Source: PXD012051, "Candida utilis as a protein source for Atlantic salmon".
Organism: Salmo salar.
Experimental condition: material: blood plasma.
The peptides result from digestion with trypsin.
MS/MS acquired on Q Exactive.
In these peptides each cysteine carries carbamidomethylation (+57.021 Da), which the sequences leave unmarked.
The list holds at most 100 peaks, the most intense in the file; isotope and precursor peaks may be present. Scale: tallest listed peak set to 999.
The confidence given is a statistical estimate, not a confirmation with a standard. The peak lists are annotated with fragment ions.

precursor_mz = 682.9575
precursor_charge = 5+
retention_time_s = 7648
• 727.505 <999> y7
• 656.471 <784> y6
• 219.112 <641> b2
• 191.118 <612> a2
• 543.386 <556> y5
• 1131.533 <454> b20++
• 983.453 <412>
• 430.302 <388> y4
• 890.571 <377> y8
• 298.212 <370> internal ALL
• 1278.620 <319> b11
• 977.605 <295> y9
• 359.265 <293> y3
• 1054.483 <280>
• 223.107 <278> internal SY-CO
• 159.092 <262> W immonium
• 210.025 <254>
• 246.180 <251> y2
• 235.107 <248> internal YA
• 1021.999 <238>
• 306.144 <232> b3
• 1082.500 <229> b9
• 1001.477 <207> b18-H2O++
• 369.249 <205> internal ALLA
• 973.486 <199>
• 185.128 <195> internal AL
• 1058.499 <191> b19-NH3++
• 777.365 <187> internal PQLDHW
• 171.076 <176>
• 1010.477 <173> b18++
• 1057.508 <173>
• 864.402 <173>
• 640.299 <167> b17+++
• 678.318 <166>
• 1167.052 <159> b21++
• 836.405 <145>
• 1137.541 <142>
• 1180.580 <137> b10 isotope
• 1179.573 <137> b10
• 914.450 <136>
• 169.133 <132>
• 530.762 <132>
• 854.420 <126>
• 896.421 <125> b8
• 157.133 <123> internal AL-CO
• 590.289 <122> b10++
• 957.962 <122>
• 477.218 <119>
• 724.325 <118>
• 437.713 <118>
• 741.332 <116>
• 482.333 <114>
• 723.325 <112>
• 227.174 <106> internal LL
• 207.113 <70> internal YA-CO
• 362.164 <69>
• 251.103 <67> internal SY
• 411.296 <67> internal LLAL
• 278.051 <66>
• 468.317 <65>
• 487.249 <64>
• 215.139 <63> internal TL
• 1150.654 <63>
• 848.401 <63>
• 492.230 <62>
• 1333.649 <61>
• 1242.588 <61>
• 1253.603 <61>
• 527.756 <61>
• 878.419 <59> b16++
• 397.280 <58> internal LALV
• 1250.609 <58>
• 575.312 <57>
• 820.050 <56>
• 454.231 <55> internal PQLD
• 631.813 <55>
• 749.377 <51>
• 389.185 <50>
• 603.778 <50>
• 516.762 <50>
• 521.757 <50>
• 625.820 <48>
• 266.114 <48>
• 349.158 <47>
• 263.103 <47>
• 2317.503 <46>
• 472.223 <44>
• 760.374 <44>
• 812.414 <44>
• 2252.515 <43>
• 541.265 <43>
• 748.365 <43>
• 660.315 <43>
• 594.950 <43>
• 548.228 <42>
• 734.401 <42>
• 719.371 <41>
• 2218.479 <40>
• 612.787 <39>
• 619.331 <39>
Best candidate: FASPQLDHWPVPGGHQ[Deamidated]YTLEATSYALLALVK 0.85
Calculated mass: 3409.7347 Da
Error: +4.8 ppm
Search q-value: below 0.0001
Neutral mass: 3409.751 Da
Stretches of unproven order: F1-A2, P4-H8, P12-Q16, L19-E20, V30-K31